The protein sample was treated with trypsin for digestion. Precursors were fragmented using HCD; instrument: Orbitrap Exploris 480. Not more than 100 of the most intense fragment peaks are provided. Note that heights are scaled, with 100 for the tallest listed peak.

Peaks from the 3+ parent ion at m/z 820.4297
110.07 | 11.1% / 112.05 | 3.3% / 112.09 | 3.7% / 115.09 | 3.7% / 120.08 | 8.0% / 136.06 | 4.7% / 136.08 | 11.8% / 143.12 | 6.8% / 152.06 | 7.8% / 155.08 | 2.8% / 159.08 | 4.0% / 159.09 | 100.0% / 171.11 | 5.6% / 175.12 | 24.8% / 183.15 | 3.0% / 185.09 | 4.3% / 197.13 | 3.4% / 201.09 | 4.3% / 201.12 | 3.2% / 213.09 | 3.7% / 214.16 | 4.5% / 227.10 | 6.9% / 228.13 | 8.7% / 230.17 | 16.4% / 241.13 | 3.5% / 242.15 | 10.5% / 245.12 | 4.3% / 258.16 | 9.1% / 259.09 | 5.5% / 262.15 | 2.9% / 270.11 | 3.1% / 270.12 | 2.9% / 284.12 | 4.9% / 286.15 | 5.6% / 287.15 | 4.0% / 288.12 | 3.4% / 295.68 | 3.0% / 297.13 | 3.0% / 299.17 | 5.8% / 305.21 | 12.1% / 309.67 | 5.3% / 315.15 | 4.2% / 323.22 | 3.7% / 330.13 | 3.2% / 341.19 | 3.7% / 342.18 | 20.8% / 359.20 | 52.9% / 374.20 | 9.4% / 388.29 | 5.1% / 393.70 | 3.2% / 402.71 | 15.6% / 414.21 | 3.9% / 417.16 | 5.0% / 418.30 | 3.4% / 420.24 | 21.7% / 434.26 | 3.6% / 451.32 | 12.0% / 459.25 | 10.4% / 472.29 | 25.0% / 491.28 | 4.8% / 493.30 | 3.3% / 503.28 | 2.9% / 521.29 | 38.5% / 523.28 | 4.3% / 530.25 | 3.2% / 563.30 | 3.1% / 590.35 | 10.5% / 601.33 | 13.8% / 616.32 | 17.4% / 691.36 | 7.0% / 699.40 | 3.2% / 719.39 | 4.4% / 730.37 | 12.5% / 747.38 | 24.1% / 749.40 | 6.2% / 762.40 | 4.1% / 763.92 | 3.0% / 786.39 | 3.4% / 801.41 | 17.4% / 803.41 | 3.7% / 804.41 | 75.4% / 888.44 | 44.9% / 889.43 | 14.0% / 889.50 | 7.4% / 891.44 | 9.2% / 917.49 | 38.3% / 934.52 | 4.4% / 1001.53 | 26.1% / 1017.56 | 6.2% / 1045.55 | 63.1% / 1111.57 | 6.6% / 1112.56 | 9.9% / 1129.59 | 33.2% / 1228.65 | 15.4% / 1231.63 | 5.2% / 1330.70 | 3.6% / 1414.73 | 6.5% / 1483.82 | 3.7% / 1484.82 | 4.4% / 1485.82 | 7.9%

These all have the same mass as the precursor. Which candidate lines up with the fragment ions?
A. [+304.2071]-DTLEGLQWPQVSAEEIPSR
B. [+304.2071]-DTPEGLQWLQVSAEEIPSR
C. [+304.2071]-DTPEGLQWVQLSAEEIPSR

Choice C, [+304.2071]-DTPEGLQWVQLSAEEIPSR. Per candidate, the matched b and y ions number 10 for A, 17 for B and 20 for C.

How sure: 99%
Marked peaks: 112.09: immonium R-NH3, 143.12: int GL-CO, 159.08: int SA, 159.09: immonium W, 171.11: int GL, 175.12: y1, 185.09: int PS, 201.09: int AE, 201.12: int LS, 214.16: int LQ-CO, 227.10: int PE, 228.13: y4-NH3(2+), 242.15: int LQ, 245.12: y2-NH3, 258.16: int WV-CO, 259.09: int EE, 262.15: y2, 270.11: int SAE-H2O, 284.12: int PEG, 286.15: int WV, 287.15: int QW-CO, 288.12: int SAE, 299.17: int GLQ, 305.21: tag ion, 315.15: int QW, 330.13: int AEE, 341.19: y3-H2O, 342.18: y3-NH3, 359.20: y3, 414.21: int QWV, 417.16: int SAEE, 420.24: b1, 472.29: y4, 493.30: a2, 503.28: b2-H2O, 521.29: b2, 590.35: a3, 601.33: y5, 719.39: a4, 730.37: y6, 747.38: b4, 786.39: b5-H2O, 801.41: y7, 804.41: b5, 888.44: y8, 889.50: a6, 917.49: b6, 1001.53: y9, 1017.56: a7, 1045.55: b7, 1111.57: y10-H2O, 1112.56: y10-NH3, 1129.59: y10, 1228.65: y11, 1231.63: b8, 1330.70: b9, 1414.73: y12